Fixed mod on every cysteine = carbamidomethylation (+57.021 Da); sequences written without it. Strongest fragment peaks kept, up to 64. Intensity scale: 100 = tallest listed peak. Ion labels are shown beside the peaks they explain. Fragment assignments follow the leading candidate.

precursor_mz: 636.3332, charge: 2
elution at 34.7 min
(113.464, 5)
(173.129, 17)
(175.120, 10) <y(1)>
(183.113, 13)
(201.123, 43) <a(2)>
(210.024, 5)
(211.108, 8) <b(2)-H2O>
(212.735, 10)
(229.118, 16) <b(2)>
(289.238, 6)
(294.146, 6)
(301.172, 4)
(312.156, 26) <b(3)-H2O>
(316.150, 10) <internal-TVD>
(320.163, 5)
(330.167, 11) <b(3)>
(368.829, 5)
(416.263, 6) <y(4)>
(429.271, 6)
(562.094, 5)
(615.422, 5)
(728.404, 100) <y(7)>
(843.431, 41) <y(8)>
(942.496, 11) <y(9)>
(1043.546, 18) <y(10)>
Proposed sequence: EVTVDPNTVAAR [confident]
Mods: none | Chemical formula: C53H90N16O20 | Mass error: +0.1 ppm | Backbone bonds with an ion: 6 of 11 | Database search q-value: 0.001 | Observed mass: 1270.652 Da | Order not shown by the fragments: E1-V2, P6-T8, V9-A11

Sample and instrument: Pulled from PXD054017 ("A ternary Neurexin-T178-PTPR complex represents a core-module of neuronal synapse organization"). The study covers Mus musculus and Rattus norvegicus. Cleaved with trypsin.